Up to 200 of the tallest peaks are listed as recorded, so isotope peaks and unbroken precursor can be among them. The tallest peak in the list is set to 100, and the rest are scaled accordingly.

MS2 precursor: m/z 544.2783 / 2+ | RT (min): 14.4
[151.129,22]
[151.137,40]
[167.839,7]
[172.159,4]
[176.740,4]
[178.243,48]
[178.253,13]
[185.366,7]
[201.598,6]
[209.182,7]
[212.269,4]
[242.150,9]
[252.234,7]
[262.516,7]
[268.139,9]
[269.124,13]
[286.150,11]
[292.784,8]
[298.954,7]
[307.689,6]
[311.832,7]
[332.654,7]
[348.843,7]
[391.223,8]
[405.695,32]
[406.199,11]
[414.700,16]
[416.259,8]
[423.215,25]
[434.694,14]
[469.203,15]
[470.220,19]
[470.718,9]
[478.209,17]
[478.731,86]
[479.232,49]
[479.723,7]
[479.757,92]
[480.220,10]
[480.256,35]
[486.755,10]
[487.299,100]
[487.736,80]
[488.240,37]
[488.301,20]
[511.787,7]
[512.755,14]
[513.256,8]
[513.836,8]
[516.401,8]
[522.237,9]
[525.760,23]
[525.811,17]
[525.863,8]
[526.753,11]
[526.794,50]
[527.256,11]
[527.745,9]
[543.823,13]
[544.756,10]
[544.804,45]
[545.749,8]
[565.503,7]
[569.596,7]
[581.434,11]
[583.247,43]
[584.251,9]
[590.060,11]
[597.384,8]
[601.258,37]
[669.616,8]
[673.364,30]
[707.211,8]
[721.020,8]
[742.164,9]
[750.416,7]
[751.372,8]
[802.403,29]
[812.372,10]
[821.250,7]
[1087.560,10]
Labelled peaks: 242.150 y2-H2O, 268.139 b2-H2O, 269.124 b2-NH3, 286.150 b2, 405.695 b7-H2O++, 406.199 b7-H2O++ isotope, 414.700 b7++, 416.259 y3, 470.220 b8-NH3++, 470.718 b8-NH3++ isotope, 478.731 b8++, 479.232 b8++ isotope, 479.757 y8++, 480.256 y8++ isotope, 487.299 y4, 488.301 y4 isotope, 583.247 b5-H2O, 584.251 b5-H2O isotope, 601.258 b5, 673.364 y6, 802.403 y7
First choice: EREGEARQL
How sure: 99%
Other contenders: none
Modifications: none; Calculated mass: 1086.5418 Da; From protein: Rho guanine nucleotide exchange factor 18 (ARHGEF18, Q6ZSZ5); Residues: 1090-1098; Species: Homo sapiens; Measured neutral mass: 1086.542 Da; Order not fixed by the main ion series: G4-E5

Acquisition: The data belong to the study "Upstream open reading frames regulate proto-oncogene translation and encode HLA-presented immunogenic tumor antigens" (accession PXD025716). The sample is from Homo sapiens. Recorded for this sample: material: CD34-enriched hematopoietic progenitor cells from mobilized blood; clinical group: benign (no hematological malignancy); extract: HLA class I peptides (W6/32 immunoaffinity); method: nano-LC-MS/MS, Orbitrap Fusion Lumos, CID, positive. Sample preparation did not include digestion with a protease. Note that fragmentation was by CID.